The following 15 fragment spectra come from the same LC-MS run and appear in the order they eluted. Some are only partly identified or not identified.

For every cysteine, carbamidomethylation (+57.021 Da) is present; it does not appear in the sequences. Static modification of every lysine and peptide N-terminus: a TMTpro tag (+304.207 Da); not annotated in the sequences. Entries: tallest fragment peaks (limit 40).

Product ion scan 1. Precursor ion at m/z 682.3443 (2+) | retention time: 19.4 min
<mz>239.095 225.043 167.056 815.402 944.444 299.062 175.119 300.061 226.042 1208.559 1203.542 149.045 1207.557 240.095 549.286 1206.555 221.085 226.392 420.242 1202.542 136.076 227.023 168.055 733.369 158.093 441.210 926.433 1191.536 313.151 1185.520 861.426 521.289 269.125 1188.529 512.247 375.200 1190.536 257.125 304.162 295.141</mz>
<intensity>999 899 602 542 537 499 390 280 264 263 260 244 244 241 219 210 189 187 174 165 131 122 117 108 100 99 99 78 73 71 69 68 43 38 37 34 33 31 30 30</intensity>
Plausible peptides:
#1 DEPSQQAER - 0.95
Formula: C49[13C]7H91N15[15N]2O22; Theoretical neutral mass: 1362.6700 Da; Error: +3.0 ppm; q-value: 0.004; Stretches of unproven order: P3-S4
Annotation: 815.402 y7, 944.444 y8, 175.119 y1, 549.286 b2, 420.242 b1, 733.369 b4, 158.093 y1-NH3, 441.210 int. PSQQ, 926.433 y8-H2O, 313.151 int. PSQ, 861.426 b5, 521.289 a2, 512.247 int. PSQQA, 375.200 y3, 304.162 y2, 295.141 int. PSQ-H2O

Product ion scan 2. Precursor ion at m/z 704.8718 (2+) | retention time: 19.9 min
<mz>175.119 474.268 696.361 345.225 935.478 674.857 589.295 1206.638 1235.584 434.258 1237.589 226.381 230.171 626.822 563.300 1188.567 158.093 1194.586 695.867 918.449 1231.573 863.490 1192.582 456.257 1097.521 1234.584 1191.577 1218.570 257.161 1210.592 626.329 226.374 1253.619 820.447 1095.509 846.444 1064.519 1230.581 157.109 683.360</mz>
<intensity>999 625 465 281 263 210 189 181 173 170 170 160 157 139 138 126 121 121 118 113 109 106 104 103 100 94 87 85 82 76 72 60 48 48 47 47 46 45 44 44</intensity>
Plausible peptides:
#1 EETRDEAVR - 0.90
Formula: C51[13C]7H98N16[15N]2O22; Theoretical neutral mass: 1407.7279 Da; Error: +0.8 ppm; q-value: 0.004; Stretches of unproven order: T3-R4, A7-V8
Annotation: 175.119 y1, 474.268 y4, 696.361 p-NH3++, 345.225 y3, 935.478 b5, 589.295 y5, 434.258 b1, 563.300 b2, 158.093 y1-NH3, 695.867 p-H2O++, 918.449 b5-NH3, 456.257 y4-H2O, 257.161 y2-NH3, 820.447 b4, 846.444 y7, 1064.519 b6, 157.109 y1-H2O

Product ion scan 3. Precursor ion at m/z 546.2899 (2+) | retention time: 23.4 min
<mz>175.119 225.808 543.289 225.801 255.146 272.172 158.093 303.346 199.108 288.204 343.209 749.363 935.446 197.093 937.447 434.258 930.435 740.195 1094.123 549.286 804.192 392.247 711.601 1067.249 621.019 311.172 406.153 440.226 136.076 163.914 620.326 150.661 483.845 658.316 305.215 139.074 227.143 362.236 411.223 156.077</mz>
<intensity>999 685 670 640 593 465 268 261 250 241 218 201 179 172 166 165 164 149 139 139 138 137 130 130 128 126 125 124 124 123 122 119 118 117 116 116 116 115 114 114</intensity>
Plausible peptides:
#1 EDAEAPR - 0.90
Formula: C39[13C]7H75N11[15N]2O17; Theoretical neutral mass: 1090.5579 Da; Error: +6.7 ppm; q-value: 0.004; Stretches of unproven order: none
Annotation: 175.119 y1, 543.289 y5, 255.146 y2-NH3, 272.172 y2, 158.093 y1-NH3, 343.209 y3, 749.363 b4, 434.258 b1, 549.286 b2, 620.326 b3, 658.316 y6, 305.215 intact tag

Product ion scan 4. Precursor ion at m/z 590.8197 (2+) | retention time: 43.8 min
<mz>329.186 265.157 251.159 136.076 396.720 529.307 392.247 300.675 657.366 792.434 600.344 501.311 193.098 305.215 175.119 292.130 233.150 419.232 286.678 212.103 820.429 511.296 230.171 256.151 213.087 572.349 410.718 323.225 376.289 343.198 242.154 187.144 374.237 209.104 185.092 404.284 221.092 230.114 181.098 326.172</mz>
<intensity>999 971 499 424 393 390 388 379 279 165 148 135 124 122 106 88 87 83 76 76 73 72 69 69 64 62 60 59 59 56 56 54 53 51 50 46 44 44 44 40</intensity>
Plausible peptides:
#1 SHAGYQTI - 0.80
#2 something else - 0.20
Annotation: 329.186 b4++, 136.076 imm Y, 529.307 b2, 392.247 b1, 657.366 b4, 792.434 a5, 600.344 b3, 501.311 a2, 193.098 int. GY-CO, 305.215 intact tag, 292.130 int. YQ, 233.150 y2, 212.103 int. QT-H2O, 820.429 b5, 511.296 b2-H2O, 572.349 a3, 410.718 b5++, 343.198 y3-H2O, 209.104 int. HA, 221.092 int. GY, 230.114 int. QT

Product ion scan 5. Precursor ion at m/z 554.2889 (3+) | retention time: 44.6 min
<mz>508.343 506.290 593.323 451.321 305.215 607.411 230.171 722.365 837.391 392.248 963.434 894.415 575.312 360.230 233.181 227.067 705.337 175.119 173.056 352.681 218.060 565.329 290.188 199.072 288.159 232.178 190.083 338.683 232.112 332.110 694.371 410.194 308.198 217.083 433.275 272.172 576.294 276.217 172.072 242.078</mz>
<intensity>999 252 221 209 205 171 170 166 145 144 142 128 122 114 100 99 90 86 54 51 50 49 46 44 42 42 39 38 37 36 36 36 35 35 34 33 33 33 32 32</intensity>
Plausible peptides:
#1 SNSEDGCVGK - 0.99
Formula: C55[13C]14H115N15[15N]4O25S; Theoretical neutral mass: 1659.8383 Da; Error: +3.9 ppm; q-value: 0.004; Stretches of unproven order: none
Annotation: 508.343 y2, 506.290 b2, 593.323 b3, 451.321 y1, 305.215 intact tag, 607.411 y3, 722.365 b4, 837.391 b5, 392.248 b1, 894.415 b6, 575.312 b3-H2O, 705.337 b4-NH3, 173.056 int. DG, 218.060 int. GC, 565.329 a3, 199.072 int. SE-H2O, 332.110 int. SED, 694.371 a4, 217.083 int. SE, 576.294 b3-NH3

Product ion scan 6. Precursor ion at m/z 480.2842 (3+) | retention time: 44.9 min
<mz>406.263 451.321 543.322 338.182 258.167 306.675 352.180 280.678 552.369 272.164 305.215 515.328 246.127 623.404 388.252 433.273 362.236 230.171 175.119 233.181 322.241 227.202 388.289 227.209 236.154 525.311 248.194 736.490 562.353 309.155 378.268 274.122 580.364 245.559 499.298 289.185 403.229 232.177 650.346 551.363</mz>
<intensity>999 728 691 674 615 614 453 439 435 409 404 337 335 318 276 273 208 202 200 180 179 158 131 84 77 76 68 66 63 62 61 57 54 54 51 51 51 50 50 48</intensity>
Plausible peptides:
#1 THCLATK - 0.90
Formula: C50[13C]14H109N13[15N]4O17S; Theoretical neutral mass: 1437.8259 Da; Error: +3.4 ppm; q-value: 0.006; Stretches of unproven order: none
Annotation: 406.263 b1, 451.321 y1, 543.322 b2, 352.180 b3++, 552.369 y2, 272.164 b2++, 305.215 intact tag, 515.328 a2, 246.127 int. CL-CO, 623.404 y3, 525.311 b2-H2O, 736.490 y4, 378.268 a1, 274.122 int. CL

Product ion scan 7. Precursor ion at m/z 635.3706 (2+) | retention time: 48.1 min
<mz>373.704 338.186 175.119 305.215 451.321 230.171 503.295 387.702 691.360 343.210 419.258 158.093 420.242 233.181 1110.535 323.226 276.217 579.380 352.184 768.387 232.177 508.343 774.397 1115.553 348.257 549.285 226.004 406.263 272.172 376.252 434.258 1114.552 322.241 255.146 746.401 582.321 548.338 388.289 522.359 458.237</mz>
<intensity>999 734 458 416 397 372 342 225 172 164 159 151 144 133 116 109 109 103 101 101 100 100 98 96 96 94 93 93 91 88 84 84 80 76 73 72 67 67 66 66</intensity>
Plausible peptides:
#1 SPSDAGK - 0.45
#2 something else - 0.55
Annotation: 305.215 intact tag, 451.321 y1, 691.360 b4, 579.380 y3, 508.343 y2, 548.338 a3

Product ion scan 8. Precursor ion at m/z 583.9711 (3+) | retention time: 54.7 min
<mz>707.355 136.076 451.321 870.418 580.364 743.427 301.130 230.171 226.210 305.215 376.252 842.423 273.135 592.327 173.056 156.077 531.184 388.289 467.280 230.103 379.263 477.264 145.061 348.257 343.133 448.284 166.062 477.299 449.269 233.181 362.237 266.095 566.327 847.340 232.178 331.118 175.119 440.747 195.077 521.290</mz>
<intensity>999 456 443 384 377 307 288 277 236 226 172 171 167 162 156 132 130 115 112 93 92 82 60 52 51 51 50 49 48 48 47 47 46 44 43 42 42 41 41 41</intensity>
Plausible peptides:
#1 ATDDYHYEK - 0.99
Formula: C66[13C]14H118N14[15N]4O25; Theoretical neutral mass: 1748.8867 Da; Error: +2.7 ppm; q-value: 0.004; Stretches of unproven order: none
Annotation: 707.355 b4, 136.076 imm Y, 451.321 y1, 870.418 b5, 580.364 y2, 743.427 y3, 301.130 int. YH, 305.215 intact tag, 376.252 b1, 842.423 a5, 273.135 int. YH-CO, 592.327 b3, 531.184 int. DDYH, 348.257 a1, 477.299 b2, 440.747 y4++

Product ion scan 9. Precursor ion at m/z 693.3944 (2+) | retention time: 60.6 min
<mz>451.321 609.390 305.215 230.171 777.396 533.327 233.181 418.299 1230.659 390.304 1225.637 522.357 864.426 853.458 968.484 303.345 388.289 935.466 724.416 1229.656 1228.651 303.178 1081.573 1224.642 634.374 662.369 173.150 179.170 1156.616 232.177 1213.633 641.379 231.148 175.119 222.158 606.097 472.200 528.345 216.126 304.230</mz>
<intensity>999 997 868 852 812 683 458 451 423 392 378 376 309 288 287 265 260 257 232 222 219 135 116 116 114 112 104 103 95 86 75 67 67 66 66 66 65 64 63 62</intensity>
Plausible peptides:
#1 LDEDSAK - 0.90
Formula: C47[13C]14H102N10[15N]4O21; Theoretical neutral mass: 1384.7695 Da; Error: +3.4 ppm; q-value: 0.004; Stretches of unproven order: none
Annotation: 451.321 y1, 609.390 y3, 305.215 intact tag, 777.396 b4, 533.327 b2, 418.299 b1, 390.304 a1, 522.357 y2, 864.426 b5, 853.458 y5, 968.484 y6, 935.466 b6, 724.416 y4, 634.374 a3, 662.369 b3

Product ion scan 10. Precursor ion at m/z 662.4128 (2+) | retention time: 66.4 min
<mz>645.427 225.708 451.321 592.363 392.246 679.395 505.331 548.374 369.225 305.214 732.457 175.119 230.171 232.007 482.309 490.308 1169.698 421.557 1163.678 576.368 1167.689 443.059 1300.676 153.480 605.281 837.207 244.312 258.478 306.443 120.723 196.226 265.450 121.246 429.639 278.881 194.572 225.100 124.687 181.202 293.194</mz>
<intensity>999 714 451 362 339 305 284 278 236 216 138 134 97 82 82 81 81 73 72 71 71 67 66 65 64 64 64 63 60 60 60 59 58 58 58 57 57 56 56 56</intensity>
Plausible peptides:
#1 SLSSPPK - 0.90
Formula: C47[13C]14H104N10[15N]4O17; Theoretical neutral mass: 1322.8055 Da; Error: +4.2 ppm; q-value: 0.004; Stretches of unproven order: none
Annotation: 645.427 y3, 451.321 y1, 592.363 b3, 392.246 b1, 679.395 b4, 505.331 b2, 548.374 y2, 305.214 intact tag, 732.457 y4

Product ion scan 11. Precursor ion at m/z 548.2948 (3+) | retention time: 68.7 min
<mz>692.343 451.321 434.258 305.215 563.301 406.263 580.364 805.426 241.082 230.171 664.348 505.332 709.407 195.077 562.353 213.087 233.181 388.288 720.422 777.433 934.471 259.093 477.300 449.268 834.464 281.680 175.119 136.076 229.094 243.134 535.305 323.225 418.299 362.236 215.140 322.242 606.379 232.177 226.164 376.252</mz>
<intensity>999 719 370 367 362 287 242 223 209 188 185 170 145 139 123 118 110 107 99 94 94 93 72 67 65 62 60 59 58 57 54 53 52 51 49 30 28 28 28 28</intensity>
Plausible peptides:
#1 EEELEEEK - 0.95
Formula: C58[13C]14H117N11[15N]4O27; Theoretical neutral mass: 1641.8594 Da; Error: +1.9 ppm; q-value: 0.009; Stretches of unproven order: none
Annotation: 692.343 b3, 451.321 y1, 434.258 b1, 305.215 intact tag, 563.301 b2, 406.263 a1, 580.364 y2, 805.426 b4, 241.082 int. EE-H2O, 664.348 a3, 709.407 y3, 562.353 y2-H2O, 777.433 a4, 934.471 b5, 259.093 int. EE, 281.680 y2-H2O++, 243.134 int. EL, 535.305 a2, 215.140 int. EL-CO, 226.164 y1++

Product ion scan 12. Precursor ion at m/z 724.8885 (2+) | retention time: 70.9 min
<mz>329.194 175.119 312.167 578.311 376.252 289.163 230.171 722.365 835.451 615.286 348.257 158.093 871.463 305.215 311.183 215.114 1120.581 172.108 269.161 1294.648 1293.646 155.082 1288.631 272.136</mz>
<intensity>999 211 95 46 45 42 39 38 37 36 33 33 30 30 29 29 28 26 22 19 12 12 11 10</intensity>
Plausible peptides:
#1 ASDGSLLGDPGR - 0.95
Formula: C54[13C]7H102N16[15N]2O22; Theoretical neutral mass: 1447.7592 Da; Error: +2.3 ppm; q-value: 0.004; Stretches of unproven order: S2-D3, G4-S5, L7-D9, P10-G11
Annotation: 329.194 y3, 175.119 y1, 312.167 y3-NH3, 578.311 b3, 376.252 b1, 722.365 b5, 835.451 b6, 348.257 a1, 158.093 y1-NH3, 871.463 y9, 305.215 intact tag, 311.183 y3-H2O, 215.114 y2-NH3, 1120.581 b9, 155.082 int. PG

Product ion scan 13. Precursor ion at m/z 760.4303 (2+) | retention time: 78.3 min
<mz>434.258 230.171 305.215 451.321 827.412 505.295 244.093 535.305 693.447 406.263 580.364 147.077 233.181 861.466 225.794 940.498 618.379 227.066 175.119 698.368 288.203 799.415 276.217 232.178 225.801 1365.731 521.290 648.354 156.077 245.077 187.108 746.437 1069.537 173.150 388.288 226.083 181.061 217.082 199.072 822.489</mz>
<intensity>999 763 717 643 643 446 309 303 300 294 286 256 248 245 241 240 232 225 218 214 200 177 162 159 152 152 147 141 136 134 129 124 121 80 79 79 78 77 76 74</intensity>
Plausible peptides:
#1 ETYELEK - 0.90
Formula: C56[13C]14H112N10[15N]4O22; Theoretical neutral mass: 1518.8427 Da; Error: +2.2 ppm; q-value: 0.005; Stretches of unproven order: none
Annotation: 434.258 b1, 305.215 intact tag, 451.321 y1, 827.412 b4, 535.305 b2, 693.447 y3, 406.263 a1, 580.364 y2, 940.498 b5, 698.368 b3, 799.415 a4, 1069.537 b6, 822.489 y4

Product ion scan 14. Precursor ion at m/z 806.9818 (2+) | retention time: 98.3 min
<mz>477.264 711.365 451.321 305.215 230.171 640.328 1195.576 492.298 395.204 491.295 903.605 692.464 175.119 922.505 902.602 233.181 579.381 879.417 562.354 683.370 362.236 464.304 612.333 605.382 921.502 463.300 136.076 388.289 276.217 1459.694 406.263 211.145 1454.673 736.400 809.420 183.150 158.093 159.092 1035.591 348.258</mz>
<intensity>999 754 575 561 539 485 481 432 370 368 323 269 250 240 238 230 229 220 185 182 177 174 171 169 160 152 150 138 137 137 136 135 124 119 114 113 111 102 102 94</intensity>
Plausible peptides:
#1 GDYAPILQK - 0.95
Formula: C62[13C]14H123N13[15N]4O20; Theoretical neutral mass: 1611.9481 Da; Error: +0.6 ppm; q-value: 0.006; Stretches of unproven order: P5-I6
Annotation: 477.264 b2, 711.365 b4, 451.321 y1, 305.215 intact tag, 640.328 b3, 692.464 y3, 902.602 y5, 579.381 y2, 562.354 y2-NH3, 683.370 a4, 362.236 b1, 612.333 a3, 921.502 b6, 136.076 imm Y, 211.145 int. PI, 183.150 int. PI-CO

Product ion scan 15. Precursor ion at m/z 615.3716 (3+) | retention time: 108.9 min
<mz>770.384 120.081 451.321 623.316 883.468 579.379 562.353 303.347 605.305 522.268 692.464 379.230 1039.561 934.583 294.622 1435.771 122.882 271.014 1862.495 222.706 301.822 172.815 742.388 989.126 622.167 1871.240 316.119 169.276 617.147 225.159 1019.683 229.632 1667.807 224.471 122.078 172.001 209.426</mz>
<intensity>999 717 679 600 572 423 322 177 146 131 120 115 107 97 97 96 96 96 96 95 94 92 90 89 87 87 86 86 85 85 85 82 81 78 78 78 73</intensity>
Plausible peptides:
#1 GCTFLVGLIQK - 0.99
Formula: C72[13C]14H144N16[15N]4O21S; Theoretical neutral mass: 1843.0887 Da; Error: +2.3 ppm; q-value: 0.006; Stretches of unproven order: G1-C2, V6-G7
Annotation: 770.384 b4, 120.081 imm F, 451.321 y1, 623.316 b3, 883.468 b5, 579.379 y2, 562.353 y2-NH3, 605.305 b3-H2O, 522.268 b2, 692.464 y3, 1039.561 b7, 742.388 a4

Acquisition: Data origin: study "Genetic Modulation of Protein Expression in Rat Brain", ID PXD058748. Sample: Rattus norvegicus. Recorded for this sample: material: whole brain. The digesting enzyme was trypsin. These are HCD spectra acquired on Orbitrap Fusion.